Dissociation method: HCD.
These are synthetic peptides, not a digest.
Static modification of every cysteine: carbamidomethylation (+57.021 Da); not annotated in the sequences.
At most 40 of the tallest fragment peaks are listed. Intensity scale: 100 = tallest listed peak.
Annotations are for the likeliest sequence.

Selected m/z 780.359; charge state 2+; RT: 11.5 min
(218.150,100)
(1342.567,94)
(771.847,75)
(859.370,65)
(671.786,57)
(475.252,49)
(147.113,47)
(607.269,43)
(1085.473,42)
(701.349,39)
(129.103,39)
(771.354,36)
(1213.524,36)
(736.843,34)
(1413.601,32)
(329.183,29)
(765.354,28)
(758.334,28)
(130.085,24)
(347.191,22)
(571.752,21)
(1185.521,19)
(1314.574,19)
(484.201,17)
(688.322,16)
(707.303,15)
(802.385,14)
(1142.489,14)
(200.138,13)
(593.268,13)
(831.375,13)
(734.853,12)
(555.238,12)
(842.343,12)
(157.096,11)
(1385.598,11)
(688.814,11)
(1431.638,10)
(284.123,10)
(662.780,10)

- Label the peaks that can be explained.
  y1 147.11; y2 218.15; y3 347.19; y5 475.25; y7 701.35; y8 802.39; y12++ 688.32; y13++ 736.84; b6 758.33; b7 859.37; b9 1085.47; b10 1142.49; b10++ 571.75; b11 1213.52; b11++ 607.27; b12 1342.57; b12++ 671.79; b13 1413.60; b13++ 707.30; y1-H2O 129.10; y1-NH3 130.09; y2-H2O 200.14; y3-H2O 329.18; b7-NH3 842.34; b12-H2O++ 662.78; a2 157.10; a7 831.38; a12 1314.57; p-H2O++ 771.35; p-NH3++ 771.85; internal PEG 284.12; internal PEGAE 484.20; internal PEGAEA 555.24

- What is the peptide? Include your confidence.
  SPCQRETPEGAEAK - very strong